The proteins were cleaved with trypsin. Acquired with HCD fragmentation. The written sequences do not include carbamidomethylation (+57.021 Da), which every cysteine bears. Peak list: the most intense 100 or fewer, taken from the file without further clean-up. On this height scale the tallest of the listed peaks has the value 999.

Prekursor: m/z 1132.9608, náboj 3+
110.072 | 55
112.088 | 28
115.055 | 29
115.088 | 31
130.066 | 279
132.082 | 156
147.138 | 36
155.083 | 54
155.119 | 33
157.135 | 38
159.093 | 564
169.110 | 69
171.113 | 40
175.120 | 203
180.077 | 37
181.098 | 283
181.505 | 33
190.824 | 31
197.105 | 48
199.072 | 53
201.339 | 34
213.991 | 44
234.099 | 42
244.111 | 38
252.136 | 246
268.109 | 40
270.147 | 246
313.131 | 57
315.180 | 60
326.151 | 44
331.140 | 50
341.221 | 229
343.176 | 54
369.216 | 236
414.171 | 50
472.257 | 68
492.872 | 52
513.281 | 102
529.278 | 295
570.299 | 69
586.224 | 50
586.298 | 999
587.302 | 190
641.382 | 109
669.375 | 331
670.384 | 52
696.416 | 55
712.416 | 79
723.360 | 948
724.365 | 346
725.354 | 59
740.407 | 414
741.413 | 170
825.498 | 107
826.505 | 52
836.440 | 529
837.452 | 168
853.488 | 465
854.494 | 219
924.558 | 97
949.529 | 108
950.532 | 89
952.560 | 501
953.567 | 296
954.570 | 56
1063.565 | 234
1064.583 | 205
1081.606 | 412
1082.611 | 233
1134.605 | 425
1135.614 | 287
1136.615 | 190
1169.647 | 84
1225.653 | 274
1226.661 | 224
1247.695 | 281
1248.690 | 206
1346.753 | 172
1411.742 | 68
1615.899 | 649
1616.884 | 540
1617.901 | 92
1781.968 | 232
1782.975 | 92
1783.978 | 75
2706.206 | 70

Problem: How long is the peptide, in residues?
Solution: Its length is 34 residues.

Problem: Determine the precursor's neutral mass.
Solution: 3395.861 Da, from (m/z − 1.00728) × 3.

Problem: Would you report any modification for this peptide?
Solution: No.

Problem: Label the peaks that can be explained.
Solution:
175.120  y1 +R
472.257  y4 +PAE
529.278  y5 +G
586.298  y6 +G
723.360  y7 +H
836.440  y8 +L
949.529  y9 +L
1063.565  y10 +N
1134.605  y11 +A
1247.695  y12 +I
1346.753  y13 +V
1615.899  y16 +PTA
343.176  b3 +RGE
513.281  b5 +GL
570.299  b6 +G
669.375  b7 +V
740.407  b8 +A
853.488  b9 +L
952.560  b10 +V
1081.606  b11 +E
1225.653  b13 +SG
1411.742  b14 +W
1781.968  b18
197.105  b2-NH3
326.151  b3-NH3
1064.583  b11-NH3
315.180  a3
712.416  a8
825.498  a9
155.083  GP internal
171.113  GL internal
244.111  GW internal
252.136  PTA-H2O internal
270.147  PTA internal
313.131  SGW-H2O internal
331.140  SGW internal
341.221  NLL internal
369.216  PTAV internal
110.072  Imm-H
112.088  Imm-R-NH3
159.093  Imm-W
587.302  y6 iso1
670.384  b7 iso1
724.365  y7 iso1
741.413  b8 iso1
826.505  a9 iso1
854.494  b9 iso1
950.532  y9 iso1
953.567  b10 iso1
954.570  b10 iso2
1082.611  b11 iso1
1135.614  y11 iso1
1136.615  y11 iso2
1226.661  b13 iso1
1248.690  y12 iso1
1782.975  b18 iso1
1783.978  b18 iso2

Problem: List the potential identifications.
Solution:
1. RGEGLGVALVESGWGSLLPTAVIANLLHGGPAER - almost certain

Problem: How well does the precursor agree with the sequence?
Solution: Compared with the calculated m/z (1132.9511), the error amounts to +8.6 ppm.

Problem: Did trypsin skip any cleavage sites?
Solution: Missed cleavages: 1; C-terminal to R1.

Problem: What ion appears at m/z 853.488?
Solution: Ion b9 is the peak at m/z 853.488: the first 9 residues (RGEGLGVAL), charge 1+.